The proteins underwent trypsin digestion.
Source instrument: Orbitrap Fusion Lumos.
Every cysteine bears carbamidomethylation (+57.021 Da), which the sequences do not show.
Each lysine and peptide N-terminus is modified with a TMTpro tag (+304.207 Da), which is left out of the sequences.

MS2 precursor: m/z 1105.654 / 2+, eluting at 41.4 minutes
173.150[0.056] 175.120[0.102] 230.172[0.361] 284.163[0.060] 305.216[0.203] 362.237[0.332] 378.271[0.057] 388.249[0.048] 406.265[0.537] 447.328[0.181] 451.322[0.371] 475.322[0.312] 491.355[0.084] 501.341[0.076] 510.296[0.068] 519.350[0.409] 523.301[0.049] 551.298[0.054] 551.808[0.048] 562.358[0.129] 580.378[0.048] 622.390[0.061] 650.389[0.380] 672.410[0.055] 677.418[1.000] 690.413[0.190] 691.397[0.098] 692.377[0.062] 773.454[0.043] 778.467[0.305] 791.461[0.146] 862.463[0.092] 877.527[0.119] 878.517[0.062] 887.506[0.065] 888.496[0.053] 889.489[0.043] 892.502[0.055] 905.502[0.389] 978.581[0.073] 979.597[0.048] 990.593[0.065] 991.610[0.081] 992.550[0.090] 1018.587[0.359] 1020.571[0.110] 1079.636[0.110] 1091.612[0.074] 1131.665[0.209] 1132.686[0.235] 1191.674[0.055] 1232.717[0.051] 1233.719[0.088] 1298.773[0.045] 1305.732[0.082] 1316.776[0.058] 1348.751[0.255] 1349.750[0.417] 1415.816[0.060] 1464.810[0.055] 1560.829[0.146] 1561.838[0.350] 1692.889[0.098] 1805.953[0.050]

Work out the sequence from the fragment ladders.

The neutral mass calculated from the precursor m/z 1105.654 and charge 2+ is 2209.293 Da.

The y series is read from the C-terminus and starts from water plus a proton (19.018):
y1 451.322: +432.304 = K(+304.21)
y3 677.418: +226.096 = a gap that could be E + P
y4 778.467: +101.049 = T
y5 877.527: +99.060 = V
y6 978.581: +101.054 = T
y7 1079.636: +101.055 = T
Remainder from the last y ion to MH+: 1130.66 = a stretch that the mass alone does not identify

Beginning at a proton (1.007), read the b ions from the N-terminus:
b1 362.237: +361.230 = G with the terminal +304.21
b2 475.322: +113.085 = L/I
b3 562.358: +87.036 = S
b4 690.413: +128.055 = Q
b5 791.461: +101.048 = T
b6 905.502: +114.041 = N
b7 1018.587: +113.085 = L/I
b8 1131.665: +113.078 = L/I
b9 1232.717: +101.052 = T

Together the steps give GLSQTNLLTTVT{226.096}K, with each open stretch written as its mass. L stands for leucine or isoleucine, which have the same mass.

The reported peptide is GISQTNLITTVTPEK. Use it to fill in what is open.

The gap of 226.096 is PE, calculated 226.095.
The peptide's calculated mass is 2209.281 Da.

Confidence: 99%
Assignments:
m/z 305.216: tag ion
m/z 362.237: b1
m/z 447.328: a2
m/z 451.322: y1
m/z 475.322: b2
m/z 562.358: b3
m/z 672.410: b4-18
m/z 677.418: y3
m/z 690.413: b4
m/z 773.454: b5-18
m/z 778.467: y4
m/z 791.461: b5
m/z 877.527: y5
m/z 905.502: b6
m/z 978.581: y6
m/z 990.593: a7
m/z 1018.587: b7
m/z 1079.636: y7
m/z 1131.665: b8
m/z 1232.717: b9
m/z 1415.816: b11-17